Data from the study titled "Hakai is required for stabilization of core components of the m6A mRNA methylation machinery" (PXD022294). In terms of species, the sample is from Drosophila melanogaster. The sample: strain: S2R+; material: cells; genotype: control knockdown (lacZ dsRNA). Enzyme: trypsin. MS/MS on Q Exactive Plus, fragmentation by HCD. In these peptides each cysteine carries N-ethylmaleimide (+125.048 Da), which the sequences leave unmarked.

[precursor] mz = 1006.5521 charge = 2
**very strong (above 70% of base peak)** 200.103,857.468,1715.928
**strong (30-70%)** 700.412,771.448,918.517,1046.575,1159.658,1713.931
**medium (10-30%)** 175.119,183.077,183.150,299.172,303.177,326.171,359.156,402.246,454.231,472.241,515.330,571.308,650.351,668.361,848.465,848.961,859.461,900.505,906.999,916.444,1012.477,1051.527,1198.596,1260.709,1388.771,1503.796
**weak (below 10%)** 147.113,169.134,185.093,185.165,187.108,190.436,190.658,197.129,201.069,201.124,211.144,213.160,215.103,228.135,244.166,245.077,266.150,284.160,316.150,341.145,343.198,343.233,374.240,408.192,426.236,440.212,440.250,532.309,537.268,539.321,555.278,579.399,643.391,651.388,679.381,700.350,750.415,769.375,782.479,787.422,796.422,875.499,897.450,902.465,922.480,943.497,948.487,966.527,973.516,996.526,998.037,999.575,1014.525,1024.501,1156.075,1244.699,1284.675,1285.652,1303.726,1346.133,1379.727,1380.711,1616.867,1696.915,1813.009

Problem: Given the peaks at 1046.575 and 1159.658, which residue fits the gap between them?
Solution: Here the gap is 113.083, a match for leucine or isoleucine (L/I) with its residue mass of 113.084.

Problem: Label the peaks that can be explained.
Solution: 175.119 is y1 | 303.177 is y2 | 402.246 is y3 | 515.330 is y4 | 643.391 is y5 | 700.412 is y6 | 771.448 is y7 | 918.517 is y8 | 1046.575 is y9 | 1159.658 is y10 | 1260.709 is y11 | 1388.771 is y12 | 1503.796 is y13 | 1616.867 is y14 | 1713.931 is y15 | 857.468 is y15^2 | 1813.009 is y16 | 906.999 is y16^2 | 200.103 is b2 | 299.172 is b3 | 966.527 is b9 | 1696.915 is y15-17 | 848.465 is y15-18^2 | 848.961 is y15-17^2 | 183.077 is b2-17 | 998.037 is precursor-17^2 | 169.134 is int(VP-28) | 183.150 is int(PL-28) | 185.165 is int(LV-28) | 197.129 is int(VP) | 211.144 is int(PL) | 213.160 is int(LV) | 228.135 is int(QV) | 326.171 is int(PLD) | 343.198 is int(QTI) | 454.231 is int(PLDQ) | 555.278 is int(PLDQT) | 668.361 is int(PLDQTI)

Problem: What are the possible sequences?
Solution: AQVPLDQTIQFAGQLVQR [0.99]

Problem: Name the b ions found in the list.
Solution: b2, b3 and b9.